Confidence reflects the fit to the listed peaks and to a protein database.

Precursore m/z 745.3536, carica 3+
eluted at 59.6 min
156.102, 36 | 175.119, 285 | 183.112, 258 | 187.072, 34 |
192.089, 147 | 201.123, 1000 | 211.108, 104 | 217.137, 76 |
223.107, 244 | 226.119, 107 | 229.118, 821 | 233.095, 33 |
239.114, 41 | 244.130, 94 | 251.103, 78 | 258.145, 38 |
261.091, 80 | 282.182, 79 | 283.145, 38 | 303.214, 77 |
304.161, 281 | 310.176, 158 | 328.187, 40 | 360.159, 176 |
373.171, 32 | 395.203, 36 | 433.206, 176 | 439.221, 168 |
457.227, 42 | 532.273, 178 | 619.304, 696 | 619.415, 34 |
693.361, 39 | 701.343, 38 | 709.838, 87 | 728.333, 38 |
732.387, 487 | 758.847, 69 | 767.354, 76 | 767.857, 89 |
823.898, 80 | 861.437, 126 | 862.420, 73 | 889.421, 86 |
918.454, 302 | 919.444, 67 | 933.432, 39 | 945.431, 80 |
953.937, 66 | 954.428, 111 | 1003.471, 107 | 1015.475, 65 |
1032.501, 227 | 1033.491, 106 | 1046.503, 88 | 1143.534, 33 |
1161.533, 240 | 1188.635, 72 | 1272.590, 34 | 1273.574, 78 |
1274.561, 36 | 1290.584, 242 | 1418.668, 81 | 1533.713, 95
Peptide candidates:
* EVVEMLDKEENGELSVEER (confident, 99%)
Modifications: none
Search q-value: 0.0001
Protein match: 14-3-3 domain-containing protein (DPMN_189858, A0A9D4IB75)
Protein positions: 29-47
Measured neutral mass: 2233.039 Da
Interpreted peaks:
175.119	y1
187.072	internal GE
201.123	a2
211.108	b2-H2O
229.118	b2
233.095	internal EM-CO
244.130	internal DK
258.145	internal KE
261.091	internal EM
304.161	y2
310.176	b3-H2O
328.187	b3
360.159	internal VEM
373.171	internal DKE
433.206	y3
439.221	b4-H2O
457.227	b4
532.273	y4
619.304	y5
701.343	b6
709.838	y12²⁺
732.387	y6
758.847	y13-NH3²⁺
767.354	y13²⁺
767.857	y13²⁺ M+1
823.898	y14²⁺
861.437	y7
889.421	y15²⁺
918.454	y8
945.431	y16-NH3²⁺
953.937	y16²⁺
1003.471	y17²⁺
1015.475	y9-NH3
1032.501	y9
1143.534	y10-H2O
1161.533	y10
1290.584	y11
1418.668	y12
1533.713	y13

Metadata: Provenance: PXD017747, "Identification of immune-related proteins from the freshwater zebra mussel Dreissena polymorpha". This sample is of Dreissena polymorpha origin. The enzyme used for digestion was trypsin. Acquisition instrument: Q Exactive HF.